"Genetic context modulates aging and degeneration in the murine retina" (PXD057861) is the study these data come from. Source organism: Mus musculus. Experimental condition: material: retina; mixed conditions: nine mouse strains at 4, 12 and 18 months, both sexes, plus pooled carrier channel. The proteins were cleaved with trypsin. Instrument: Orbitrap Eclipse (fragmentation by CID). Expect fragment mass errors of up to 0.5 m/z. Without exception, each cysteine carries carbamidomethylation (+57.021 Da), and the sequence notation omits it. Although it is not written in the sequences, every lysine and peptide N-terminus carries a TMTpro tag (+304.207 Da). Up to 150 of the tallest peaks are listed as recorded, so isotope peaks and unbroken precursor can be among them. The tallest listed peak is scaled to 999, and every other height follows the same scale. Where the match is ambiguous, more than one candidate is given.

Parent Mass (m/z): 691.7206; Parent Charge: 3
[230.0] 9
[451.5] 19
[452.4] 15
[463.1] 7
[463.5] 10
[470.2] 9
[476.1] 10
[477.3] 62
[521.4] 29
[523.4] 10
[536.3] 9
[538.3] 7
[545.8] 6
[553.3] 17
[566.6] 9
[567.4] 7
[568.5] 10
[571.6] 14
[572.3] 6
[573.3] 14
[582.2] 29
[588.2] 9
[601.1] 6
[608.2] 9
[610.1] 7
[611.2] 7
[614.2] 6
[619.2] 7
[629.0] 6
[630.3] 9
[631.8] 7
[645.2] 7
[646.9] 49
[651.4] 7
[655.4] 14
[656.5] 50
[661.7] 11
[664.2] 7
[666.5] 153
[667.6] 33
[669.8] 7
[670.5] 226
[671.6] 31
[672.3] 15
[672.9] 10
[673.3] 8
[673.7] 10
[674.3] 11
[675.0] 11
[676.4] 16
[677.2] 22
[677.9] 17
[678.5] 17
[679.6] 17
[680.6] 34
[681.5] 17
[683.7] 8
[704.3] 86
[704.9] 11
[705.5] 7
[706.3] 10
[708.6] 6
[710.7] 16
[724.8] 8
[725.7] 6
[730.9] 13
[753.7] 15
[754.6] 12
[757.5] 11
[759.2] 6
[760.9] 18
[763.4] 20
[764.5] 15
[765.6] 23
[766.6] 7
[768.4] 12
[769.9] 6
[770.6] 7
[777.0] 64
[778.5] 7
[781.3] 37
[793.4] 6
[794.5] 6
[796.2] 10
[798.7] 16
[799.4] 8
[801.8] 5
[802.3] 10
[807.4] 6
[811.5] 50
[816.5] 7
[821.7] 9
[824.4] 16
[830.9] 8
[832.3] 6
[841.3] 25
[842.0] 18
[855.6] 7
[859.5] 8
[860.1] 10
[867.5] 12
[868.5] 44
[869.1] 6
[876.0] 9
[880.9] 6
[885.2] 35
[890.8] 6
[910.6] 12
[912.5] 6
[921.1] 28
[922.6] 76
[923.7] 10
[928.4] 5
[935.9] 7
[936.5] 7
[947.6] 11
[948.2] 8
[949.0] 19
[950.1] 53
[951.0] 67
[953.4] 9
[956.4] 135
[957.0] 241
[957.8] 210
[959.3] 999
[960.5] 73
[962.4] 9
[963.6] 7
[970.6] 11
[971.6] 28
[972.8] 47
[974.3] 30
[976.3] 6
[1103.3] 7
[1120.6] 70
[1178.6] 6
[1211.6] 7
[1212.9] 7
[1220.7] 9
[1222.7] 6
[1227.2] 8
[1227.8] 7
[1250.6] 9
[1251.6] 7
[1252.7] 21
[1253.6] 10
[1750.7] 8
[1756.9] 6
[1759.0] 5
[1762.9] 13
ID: SEKPLEDLTGGYR, firm, 99%
Calculated monoisotopic mass: 2072.1399 Da; Precursor mass error: +0.0 ppm; Cleavages seen: 7 of 12; Precursor neutral mass: 2072.140 Da
Ion assignments:
  477.3 b3^2
  521.4 b2
  646.9 b6^2
  666.5 y6
  667.6 y6 isotope
  704.3 b7^2
  777.0 y11^2
  781.3 y7
  811.5 b9^2
  868.5 b11^2
  950.1 b12^2
  1120.6 y10